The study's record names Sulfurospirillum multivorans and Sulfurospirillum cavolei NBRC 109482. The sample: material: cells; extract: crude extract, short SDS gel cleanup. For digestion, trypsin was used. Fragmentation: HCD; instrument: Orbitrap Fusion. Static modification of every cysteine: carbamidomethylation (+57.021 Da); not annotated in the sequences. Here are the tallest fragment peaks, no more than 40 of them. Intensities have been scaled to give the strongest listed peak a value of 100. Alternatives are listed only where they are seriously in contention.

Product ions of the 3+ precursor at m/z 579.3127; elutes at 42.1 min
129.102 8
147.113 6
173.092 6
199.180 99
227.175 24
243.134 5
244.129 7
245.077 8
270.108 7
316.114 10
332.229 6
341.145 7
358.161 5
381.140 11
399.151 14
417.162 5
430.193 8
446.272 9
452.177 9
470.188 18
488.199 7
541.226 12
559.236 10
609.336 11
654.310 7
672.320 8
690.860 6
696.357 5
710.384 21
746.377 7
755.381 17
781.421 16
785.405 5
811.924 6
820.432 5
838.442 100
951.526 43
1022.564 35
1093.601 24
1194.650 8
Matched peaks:
147.113: y1 +K
332.229: y3 +GK
446.272: y4 +N
609.336: y5 +Y
710.384: y6 +T
781.421: y7 +A
838.442: y8 +G
951.526: y9 +L
1022.564: y10 +A
1093.601: y11 +A
1194.650: y12 +T
690.860: y14^2 +DA
755.381: y15^2 +E
811.924: y16^2 +I
227.175: b2 +II
785.405: b8
129.102: y1-H2O
820.432: y8-H2O
746.377: y15-H2O^2
696.357: b7-H2O
199.180: a2
173.092: int(AT)
243.134: int(IE)
244.129: int(ATA)
245.077: int(ED)
316.114: int(EDA)
358.161: int(IED)
417.162: int(EDAT)
Proposed peptides:
  IIEDATAALGATYNGKK - 99%
Formula: C76H126N20O26
Matched intensity: 81%
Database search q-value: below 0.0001
Organism: Sulfurospirillum multivorans
Measured neutral mass: 1734.916 Da